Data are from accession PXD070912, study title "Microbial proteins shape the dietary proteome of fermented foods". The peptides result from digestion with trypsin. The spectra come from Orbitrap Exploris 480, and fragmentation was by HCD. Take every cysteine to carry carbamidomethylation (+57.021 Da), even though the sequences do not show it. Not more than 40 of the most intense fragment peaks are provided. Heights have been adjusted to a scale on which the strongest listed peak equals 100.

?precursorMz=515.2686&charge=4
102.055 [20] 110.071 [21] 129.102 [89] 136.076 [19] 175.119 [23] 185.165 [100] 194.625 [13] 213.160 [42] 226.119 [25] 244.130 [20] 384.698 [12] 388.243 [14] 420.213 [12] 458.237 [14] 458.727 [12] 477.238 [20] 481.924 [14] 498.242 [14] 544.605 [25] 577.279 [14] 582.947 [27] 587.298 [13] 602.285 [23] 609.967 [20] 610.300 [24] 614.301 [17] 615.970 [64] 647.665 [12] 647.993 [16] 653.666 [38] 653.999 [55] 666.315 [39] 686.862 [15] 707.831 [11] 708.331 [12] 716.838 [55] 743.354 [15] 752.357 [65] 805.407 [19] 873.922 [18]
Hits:
1) VLVDKATGASYNAHGAN[Deamidated]GRR | 99%
PTMs: deamidation on N17; Calculated monoisotopic mass: 2057.0402 Da; Precursor mass error: +2.4 ppm; Intensity explained: 70%; Bond coverage: 13 of 19; Neutral mass: 2057.045 Da
Matched peaks:
185.17 a2
752.36 y15++
615.97 y18+++
716.84 y14++
654.00 y19+++ M+1
213.16 b2
666.32 y13++
653.67 y19+++
582.95 y17+++
544.61 y16+++
602.29 y11++
175.12 y1
110.07 immonium H
477.24 y9++
244.13 internal-DK
136.08 immonium Y
873.92 y17++
614.30 y6-NH3
743.35 y15-H2O++
388.24 y3
194.63 y3++
384.70 y7++
420.21 y8++
708.33 y14-NH3++
707.83 y14-H2O++